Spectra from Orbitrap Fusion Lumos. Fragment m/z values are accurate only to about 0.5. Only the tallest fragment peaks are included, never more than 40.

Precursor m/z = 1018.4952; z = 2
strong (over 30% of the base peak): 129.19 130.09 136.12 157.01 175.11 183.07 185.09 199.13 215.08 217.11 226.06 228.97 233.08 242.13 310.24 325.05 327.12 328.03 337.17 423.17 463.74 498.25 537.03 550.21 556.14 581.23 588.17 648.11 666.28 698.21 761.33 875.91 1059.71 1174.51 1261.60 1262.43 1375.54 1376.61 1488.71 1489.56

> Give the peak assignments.
y13 at 1375.54; y14 at 1488.71; y13 13C at 1376.61; b4-H3PO4 at 337.17; y1-H2O at 157.01; y12 at 1261.60; y6 at 648.11; y12 13C at 1262.43; y14 13C at 1489.56; y1 at 175.11; y7 at 761.33; y11 at 1174.51; y10 at 1059.71

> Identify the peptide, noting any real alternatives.
IGPS(+79.97)ILNSDLANLGAECLR
Assignment confidence: 0.99

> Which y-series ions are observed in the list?
y1, y6, y7, y10, y11, y12, y13 and y14.

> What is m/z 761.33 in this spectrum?
Ion y7 is the peak at m/z 761.33: the last 7 residues (LGAECLR), charge 1+.